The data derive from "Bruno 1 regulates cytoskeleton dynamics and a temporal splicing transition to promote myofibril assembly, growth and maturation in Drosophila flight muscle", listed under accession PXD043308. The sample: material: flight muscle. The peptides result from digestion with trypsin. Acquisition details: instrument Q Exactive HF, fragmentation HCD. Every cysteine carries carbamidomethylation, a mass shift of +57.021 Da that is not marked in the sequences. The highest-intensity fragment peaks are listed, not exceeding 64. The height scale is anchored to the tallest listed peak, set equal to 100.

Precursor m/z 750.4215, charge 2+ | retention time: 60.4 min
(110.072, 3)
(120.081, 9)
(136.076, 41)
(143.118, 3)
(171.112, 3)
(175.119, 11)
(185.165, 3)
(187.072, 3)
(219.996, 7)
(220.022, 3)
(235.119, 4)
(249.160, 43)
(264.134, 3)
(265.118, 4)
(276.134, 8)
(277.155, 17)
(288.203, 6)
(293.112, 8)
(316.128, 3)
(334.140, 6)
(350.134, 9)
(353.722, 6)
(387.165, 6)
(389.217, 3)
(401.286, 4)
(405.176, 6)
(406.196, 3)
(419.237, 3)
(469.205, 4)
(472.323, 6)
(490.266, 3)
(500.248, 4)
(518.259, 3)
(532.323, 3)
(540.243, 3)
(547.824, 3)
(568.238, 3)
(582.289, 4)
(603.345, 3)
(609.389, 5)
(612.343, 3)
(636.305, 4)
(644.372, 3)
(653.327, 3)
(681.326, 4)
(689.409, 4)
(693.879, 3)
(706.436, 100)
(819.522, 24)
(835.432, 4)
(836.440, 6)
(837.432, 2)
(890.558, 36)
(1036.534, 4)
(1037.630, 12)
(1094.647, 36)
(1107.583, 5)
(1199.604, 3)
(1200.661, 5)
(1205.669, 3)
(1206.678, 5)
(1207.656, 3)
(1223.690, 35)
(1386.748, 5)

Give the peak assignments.
* 175.119 = y1+
* 288.203 = y2+
* 401.286 = y3+
* 472.323 = y4+
* 609.389 = y5+
* 706.436 = y6+
* 353.722 = y6++
* 819.522 = y7+
* 890.558 = y8+
* 1037.630 = y9+
* 1094.647 = y10+
* 547.824 = y10++
* 1223.690 = y11+
* 612.343 = y11++
* 1386.748 = y12+
* 693.879 = y12++
* 277.155 = b2+
* 406.196 = b3+
* 681.326 = b6+
* 689.409 = y6-NH3+
* 1205.669 = y11-H2O+
* 1206.678 = y11-NH3+
* 603.345 = y11-H2O++
* 249.160 = a2+
* 653.327 = a6+
* 187.072 = internal EG
* 235.119 = internal PH
* 265.118 = internal YE-CO
* 276.134 = internal GFA
* 293.112 = internal YE
* 316.128 = internal EGF-H2O
* 334.140 = internal EGF
* 350.134 = internal YEG
* 389.217 = internal GFAL
* 405.176 = internal EGFA
* 419.237 = internal ALPH
* 532.323 = internal PHAIL
* 110.072 = Imm-H
* 120.081 = Imm-F
* 136.076 = Imm-Y

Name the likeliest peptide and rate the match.
IYEGFALPHAILR, probability 99%

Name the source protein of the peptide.
Actin, indirect flight muscle (Act88F, P83967), residues 166 to 178.

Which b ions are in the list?
b2, b3 and b6.

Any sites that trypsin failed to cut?
Count: 0.

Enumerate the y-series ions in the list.
y1, y2, y3, y4, y5, y6, y7, y8, y9, y10, y11 and y12.